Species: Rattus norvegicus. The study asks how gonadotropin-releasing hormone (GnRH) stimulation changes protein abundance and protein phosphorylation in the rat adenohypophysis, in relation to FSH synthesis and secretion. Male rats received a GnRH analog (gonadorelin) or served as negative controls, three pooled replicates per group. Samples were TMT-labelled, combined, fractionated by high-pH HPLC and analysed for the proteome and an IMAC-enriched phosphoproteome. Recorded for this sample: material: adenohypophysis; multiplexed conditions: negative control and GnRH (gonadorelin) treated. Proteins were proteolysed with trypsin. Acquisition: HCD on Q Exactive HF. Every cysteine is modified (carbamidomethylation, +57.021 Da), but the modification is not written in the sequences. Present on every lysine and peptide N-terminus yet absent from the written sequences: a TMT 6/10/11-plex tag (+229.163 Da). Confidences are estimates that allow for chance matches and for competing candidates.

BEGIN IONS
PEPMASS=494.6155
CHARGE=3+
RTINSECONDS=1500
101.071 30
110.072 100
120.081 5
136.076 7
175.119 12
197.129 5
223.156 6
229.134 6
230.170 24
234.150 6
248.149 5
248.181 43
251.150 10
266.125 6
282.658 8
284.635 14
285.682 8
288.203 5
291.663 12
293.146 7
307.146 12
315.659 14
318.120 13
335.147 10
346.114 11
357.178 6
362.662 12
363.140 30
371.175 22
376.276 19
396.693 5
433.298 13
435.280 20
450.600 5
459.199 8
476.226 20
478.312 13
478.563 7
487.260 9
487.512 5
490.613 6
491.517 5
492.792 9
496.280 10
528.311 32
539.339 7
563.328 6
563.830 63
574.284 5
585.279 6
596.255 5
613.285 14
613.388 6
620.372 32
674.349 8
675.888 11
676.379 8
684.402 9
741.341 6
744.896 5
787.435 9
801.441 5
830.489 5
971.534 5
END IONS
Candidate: QHSLLQEELR 0.99
Modifications: only the fixed ones | Chemical formula: C61[13C]4H109N18[15N]O20 | Theoretical neutral mass: 1480.8201 Da | Mass error: +3.1 ppm | Protein's organism: Rattus norvegicus | Observed mass: 1480.825 Da | Order taken from the database: Q1-H2, Q6-E8
Ion assignments: immonium Q at 101.071, immonium H at 110.072, y(1) at 175.119, tag ion at 230.170, b(2) 2+ at 248.149, b(3)-H2O 2+ at 282.658, y(2) at 288.203, b(3) 2+ at 291.663, y(5) at 674.349, y(6) at 787.435